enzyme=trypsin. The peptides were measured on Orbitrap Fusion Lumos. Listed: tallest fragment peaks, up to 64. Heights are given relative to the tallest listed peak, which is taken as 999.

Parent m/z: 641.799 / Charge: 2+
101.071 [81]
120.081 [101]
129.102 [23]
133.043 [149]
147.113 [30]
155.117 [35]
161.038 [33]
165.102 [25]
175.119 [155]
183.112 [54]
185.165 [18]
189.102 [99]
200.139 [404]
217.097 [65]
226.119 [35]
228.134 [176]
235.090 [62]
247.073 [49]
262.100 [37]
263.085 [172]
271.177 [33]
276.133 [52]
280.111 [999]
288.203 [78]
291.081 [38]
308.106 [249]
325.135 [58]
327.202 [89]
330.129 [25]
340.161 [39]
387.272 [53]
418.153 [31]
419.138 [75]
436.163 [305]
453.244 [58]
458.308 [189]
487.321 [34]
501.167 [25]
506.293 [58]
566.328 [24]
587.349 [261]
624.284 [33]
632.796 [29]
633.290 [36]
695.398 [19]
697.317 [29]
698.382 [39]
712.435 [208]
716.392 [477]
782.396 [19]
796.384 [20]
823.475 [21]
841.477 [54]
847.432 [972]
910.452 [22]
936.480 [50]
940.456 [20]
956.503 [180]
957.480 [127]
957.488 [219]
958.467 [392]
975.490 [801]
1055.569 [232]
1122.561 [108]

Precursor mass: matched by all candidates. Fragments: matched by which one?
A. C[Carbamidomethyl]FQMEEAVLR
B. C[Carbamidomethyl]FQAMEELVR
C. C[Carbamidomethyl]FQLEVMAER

A - C[Carbamidomethyl]FQMEEAVLR.

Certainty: almost certain, 99%
Ions assigned: 280.111 [a2] | 847.432 [y7] | 975.490 [y8] | 716.392 [y6] | 958.467 [y8-NH3] | 436.163 [b3] | 587.349 [y5] | 308.106 [b2] | 458.308 [y4] | 175.119 [y1] | 133.043 [a1] | 957.480 [y8-H2O] | 1122.561 [y9] | 120.081 [imm. F] | 101.071 [imm. Q] | 288.203 [y2] | 419.138 [b3-NH3] | 387.272 [y3] | 276.133 [int(FQ)] | 698.382 [y6-H2O] | 633.290 [precursor-NH3++] | 271.177 [y2-NH3] | 418.153 [b3-H2O] | 632.796 [precursor-H2O++] | 330.129 [int(EEA)]